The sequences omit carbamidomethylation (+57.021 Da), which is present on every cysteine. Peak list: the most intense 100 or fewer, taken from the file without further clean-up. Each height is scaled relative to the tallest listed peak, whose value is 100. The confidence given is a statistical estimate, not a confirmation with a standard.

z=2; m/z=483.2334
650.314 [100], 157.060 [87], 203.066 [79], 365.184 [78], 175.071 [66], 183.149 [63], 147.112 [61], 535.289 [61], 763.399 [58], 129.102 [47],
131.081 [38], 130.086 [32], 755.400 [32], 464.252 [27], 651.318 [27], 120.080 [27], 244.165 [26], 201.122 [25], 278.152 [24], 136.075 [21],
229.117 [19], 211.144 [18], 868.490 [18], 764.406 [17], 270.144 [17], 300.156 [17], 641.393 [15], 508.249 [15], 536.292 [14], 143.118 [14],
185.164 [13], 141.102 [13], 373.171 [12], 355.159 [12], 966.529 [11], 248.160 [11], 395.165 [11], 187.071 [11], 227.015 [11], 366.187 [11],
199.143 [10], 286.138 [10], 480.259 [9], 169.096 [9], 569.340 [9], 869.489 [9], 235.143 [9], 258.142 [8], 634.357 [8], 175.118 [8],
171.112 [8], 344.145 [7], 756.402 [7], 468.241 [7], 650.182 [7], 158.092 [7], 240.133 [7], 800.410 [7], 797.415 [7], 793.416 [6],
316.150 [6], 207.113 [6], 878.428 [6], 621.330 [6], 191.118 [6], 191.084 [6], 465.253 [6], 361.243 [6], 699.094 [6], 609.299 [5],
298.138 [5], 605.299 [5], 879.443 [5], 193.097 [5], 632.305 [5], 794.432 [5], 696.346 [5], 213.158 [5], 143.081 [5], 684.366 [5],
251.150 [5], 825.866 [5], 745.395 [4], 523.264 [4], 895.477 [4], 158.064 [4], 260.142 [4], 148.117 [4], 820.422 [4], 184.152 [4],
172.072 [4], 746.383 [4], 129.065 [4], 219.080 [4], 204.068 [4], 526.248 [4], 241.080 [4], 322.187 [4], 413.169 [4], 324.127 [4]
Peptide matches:
* SDLDAVSMK	confident, 99%
Chemical formula: C39H68N10O16S
Error: -1.3 ppm
Protein: Microtubule-actin cross-linking factor 1, isoforms 1/2/3/4/5 (MACF1, Q9UPN3)
Location: 1106-1114
Peak labels: y1 147.11; y2 278.15; y3 365.18; y4 464.25; y5 535.29; y6 650.31; y7 763.40; y8 878.43; b2 203.07; b3 316.15; y1-H2O 129.10; y1-NH3 130.09; y2-H2O 260.14; y6-H2O 632.31; y7-H2O 745.40; b3-H2O 298.14; b4-H2O 413.17; a2 175.07; internal AV-CO 143.12; internal AV 171.11; internal DA 187.07; internal SM-CO 191.08; internal DL-CO 201.12; internal SM 219.08; internal DL 229.12; internal AVS-H2O 240.13; internal AVS 258.14; internal DAV 286.14; internal LDA 300.16; internal DLD 344.15; internal DAVS 373.17; y1 isotope 148.12; b2 isotope 204.07; y3 isotope 366.19; y4 isotope 465.25; y5 isotope 536.29; y6 isotope 651.32; y7 isotope 764.41

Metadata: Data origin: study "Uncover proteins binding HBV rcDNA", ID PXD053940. The analysed material came from Homo sapiens. The sample: strain: HepG2-NTCP-K7; material: cell extract; time: 5 min; extract: streptavidin bead pull-down, urea elution. Protein cleavage by trypsin. The measurements used Orbitrap Exploris 480 as the mass spectrometer and HCD for fragmentation.